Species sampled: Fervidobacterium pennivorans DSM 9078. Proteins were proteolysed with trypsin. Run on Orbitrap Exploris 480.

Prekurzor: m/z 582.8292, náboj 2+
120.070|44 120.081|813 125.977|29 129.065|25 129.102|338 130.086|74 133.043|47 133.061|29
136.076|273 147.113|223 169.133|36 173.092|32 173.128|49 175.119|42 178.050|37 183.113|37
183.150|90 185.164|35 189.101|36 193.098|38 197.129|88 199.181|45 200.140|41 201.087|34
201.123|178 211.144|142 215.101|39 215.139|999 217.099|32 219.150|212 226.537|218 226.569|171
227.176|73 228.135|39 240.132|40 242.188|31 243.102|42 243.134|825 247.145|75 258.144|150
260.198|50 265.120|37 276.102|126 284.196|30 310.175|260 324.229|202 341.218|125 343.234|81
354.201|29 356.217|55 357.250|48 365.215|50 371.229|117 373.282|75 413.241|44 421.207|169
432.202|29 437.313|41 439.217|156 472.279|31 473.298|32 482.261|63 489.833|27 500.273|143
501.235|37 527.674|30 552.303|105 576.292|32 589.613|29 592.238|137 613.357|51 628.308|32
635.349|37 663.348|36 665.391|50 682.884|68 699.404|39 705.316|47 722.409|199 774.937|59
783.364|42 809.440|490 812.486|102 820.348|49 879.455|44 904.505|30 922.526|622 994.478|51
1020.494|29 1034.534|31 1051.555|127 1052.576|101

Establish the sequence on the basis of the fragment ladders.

The neutral mass of the precursor (m/z 582.8292, 2+) is 1163.644 Da.

From the C-terminus, the y series, with water plus one proton (19.018) as its origin:
y1 147.113: +128.095 = K
y2 310.175: +163.062 = Y
y3 439.217: +129.042 = E
y4 552.303: +113.086 = L/I
y5 665.391: +113.088 = L/I
y6 722.409: +57.018 = G
y7 809.440: +87.031 = S
y8 922.526: +113.086 = L/I
y9 1051.555: +129.029 = E
Spacing between the final y ion and MH+: 113.10 = L/I

b series, reading in from the N-terminus, initial value a proton (1.007):
b2 243.134: +242.127 = possibly E + L/I, or K + N (order not shown)
b3 356.217: +113.083 = L/I
b5 500.273: +144.056 = possibly G + S (order not shown)
b6 613.357: +113.084 = L/I

The match is the peptide LELSGLIEYK. Its calculated mass is 1163.644 Da. These steps cannot tell L from I.

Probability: 0.99
Explained peaks: 147.113 -> y1, 310.175 -> y2, 439.217 -> y3, 552.303 -> y4, 665.391 -> y5, 722.409 -> y6, 809.440 -> y7, 922.526 -> y8, 1051.555 -> y9, 243.134 -> b2, 356.217 -> b3, 500.273 -> b5, 613.357 -> b6, 129.102 -> y1-H2O, 130.086 -> y1-NH3, 421.207 -> y3-H2O, 904.505 -> y8-H2O, 1034.534 -> y9-NH3, 482.261 -> b5-H2O, 215.139 -> a2, 472.279 -> a5, 173.128 -> int(LS-CO), 183.113 -> int(LS-H2O), 199.181 -> int(LI-CO), 201.123 -> int(LS), 227.176 -> int(LI), 240.132 -> int(LSG-H2O), 258.144 -> int(LSG), 284.196 -> int(GLI), 371.229 -> int(LSGL), 413.241 -> int(GLIE), 136.076 -> immonium Y